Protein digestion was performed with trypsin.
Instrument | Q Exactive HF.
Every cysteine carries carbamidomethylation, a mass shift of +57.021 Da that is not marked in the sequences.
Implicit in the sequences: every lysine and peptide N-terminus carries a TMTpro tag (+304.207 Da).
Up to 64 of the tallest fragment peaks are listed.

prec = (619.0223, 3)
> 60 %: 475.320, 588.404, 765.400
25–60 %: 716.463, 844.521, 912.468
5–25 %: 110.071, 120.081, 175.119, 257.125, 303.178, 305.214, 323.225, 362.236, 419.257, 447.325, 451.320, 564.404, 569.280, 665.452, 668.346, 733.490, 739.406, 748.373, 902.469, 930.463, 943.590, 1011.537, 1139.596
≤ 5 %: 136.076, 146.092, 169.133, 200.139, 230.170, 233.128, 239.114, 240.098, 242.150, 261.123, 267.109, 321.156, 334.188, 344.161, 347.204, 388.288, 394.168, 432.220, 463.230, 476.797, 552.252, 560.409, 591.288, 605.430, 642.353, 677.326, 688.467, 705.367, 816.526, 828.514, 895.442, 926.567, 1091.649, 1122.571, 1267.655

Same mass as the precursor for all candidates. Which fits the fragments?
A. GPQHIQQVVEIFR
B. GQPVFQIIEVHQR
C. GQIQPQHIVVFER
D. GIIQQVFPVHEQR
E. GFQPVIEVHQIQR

Choice D, GIIQQVFPVHEQR.

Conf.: 99%
Labelled peaks: {"y1+": 175.119, "y2+": 303.178, "y3+": 432.220, "y4+": 569.280, "y5+": 668.346, "y6+": 765.400, "y7+": 912.468, "y8+": 1011.537, "y9+": 1139.596, "y10+": 1267.655, "b1+": 362.236, "b2+": 475.320, "b3+": 588.404, "b4+": 716.463, "b5+": 844.521, "b6+": 943.590, "y4-NH3+": 552.252, "y6-NH3+": 748.373, "y7-NH3+": 895.442, "y9-NH3+": 1122.571, "b6-NH3+": 926.567, "a2+": 447.325, "a3+": 560.409, "a4+": 688.467, "a5+": 816.526, "int. HE-CO": 239.114, "int. IQ": 242.150, "int. QQ": 257.125, "int. HE": 267.109, "int. PVH": 334.188, "int. PVHE": 463.230, "int. PVHEQ": 591.288, "imm. H": 110.071, "imm. F": 120.081, "whole tag": 305.214}